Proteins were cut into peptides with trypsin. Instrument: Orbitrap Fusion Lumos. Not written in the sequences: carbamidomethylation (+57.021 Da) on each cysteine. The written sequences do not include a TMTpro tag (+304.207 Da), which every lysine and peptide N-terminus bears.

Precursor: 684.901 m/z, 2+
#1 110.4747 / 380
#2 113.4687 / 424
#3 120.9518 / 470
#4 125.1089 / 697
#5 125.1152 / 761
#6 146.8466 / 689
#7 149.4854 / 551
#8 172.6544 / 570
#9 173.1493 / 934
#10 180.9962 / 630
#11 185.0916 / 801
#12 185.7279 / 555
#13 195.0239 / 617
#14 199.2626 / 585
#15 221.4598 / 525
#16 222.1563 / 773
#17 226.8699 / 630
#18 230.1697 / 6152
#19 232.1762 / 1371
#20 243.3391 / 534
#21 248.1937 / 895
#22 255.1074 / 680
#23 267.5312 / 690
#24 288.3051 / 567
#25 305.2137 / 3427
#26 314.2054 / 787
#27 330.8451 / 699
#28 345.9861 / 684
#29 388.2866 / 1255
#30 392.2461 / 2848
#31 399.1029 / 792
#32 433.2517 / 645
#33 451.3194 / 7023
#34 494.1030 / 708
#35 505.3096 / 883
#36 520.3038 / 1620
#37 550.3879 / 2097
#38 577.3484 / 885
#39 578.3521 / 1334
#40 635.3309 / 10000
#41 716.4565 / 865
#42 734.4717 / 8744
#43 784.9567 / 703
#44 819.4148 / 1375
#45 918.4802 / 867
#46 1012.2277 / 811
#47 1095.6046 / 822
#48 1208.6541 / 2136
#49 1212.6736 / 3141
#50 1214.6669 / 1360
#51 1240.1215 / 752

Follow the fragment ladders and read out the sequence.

The precursor m/z of 684.901 at charge 2+ translates to a neutral mass of 1367.787 Da.

y series | from C-terminus | start H2O + H+ (19.018):
y1 451.3194: +432.3016 = K(+304.21)
y2 550.3879: +99.0685 = V
y4 734.4717: +184.0838 = possibly P + S
Subtract the last y ion from the whole peptide (MH+): 634.32 = a gap of unknown composition

Take a proton (1.007) as the start and read the b series from the N-terminus:
b1 392.2461: +391.2388 = S with the terminal +304.21
b2 520.3038: +128.0577 = Q
b3 635.3309: +115.0271 = D
b5 819.4148: +184.0839 = possibly P + S
b6 918.4802: +99.0654 = V
Delta (MH+ - H2O - last b): 432.30 = K(+304.21)

So far the sequence reads SQD[184.0839]VK, with masses in place of the unread parts.

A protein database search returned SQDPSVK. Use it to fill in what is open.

PS accounts for the 184.0839 gap (calc. 184.085).
Calculated mass 1367.791 Da; observed 1367.787 Da.

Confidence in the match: 0.95
Labelled peaks: 185.0916 int PS, 305.2137 whole tag, 392.2461 b1, 451.3194 y1, 520.3038 b2, 550.3879 y2, 635.3309 b3, 716.4565 y4-18, 734.4717 y4, 819.4148 b5, 918.4802 b6